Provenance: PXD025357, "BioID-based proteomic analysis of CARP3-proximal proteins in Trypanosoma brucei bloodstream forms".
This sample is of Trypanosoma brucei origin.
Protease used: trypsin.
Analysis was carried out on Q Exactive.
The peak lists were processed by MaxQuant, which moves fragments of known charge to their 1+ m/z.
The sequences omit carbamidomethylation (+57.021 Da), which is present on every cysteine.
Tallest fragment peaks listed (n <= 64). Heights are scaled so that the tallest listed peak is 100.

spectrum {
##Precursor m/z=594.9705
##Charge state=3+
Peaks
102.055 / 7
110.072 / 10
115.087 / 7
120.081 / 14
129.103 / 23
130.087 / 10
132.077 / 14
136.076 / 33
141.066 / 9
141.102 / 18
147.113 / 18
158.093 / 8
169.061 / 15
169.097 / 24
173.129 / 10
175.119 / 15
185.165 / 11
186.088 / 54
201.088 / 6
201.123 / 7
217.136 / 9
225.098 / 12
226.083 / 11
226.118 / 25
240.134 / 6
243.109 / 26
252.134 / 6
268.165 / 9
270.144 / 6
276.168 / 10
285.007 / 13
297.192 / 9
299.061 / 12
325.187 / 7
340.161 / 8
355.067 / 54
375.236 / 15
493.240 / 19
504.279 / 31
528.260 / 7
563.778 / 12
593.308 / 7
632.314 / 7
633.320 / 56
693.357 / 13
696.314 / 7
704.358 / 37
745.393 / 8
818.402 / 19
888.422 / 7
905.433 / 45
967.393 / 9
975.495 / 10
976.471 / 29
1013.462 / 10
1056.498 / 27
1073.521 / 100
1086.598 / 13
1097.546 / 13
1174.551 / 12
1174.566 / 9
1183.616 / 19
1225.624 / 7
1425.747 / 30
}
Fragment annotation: 175.119 [y_1 +R] | 276.168 [y_2 +T] | 375.236 [y_3 +V] | 504.279 [y_4 +E] | 633.320 [y_5 +E] | 704.358 [y_6 +A] | 818.402 [y_7 +N] | 905.433 [y_8 +S] | 976.471 [y_9 +A] | 1073.521 [y_10 +P] | 1174.566 [y_11 +T] | 186.088 [b_2 +AN] | 1056.498 [y_10-NH3] | 528.260 [y_10-H2O++] | 169.061 [b_2-NH3] | 493.240 [b_6-NH3] | 693.357 [b_8-NH3] | 158.093 [a_2] | 141.102 [PA-CO internal] | 169.097 [PA internal] | 173.129 [VT-CO internal] | 201.088 [AE internal] | 201.123 [VT internal] | 226.118 [GPA internal] | 252.134 [TPA-H2O internal] | 268.165 [PAV internal] | 270.144 [TPA internal] | 325.187 [VGPA internal] | 102.055 [Imm-E]
Possible sequences: {"ANVGPAVTPASNAEEVTR": 0.98}
Mods: none
Precursor error: -0.6 ppm
Share of listed intensity explained: 57%
Protein match: Bloodstream-specific protein 2 (BS2, P12865)
Residues the ladder does not order: A1-N2, V3-V7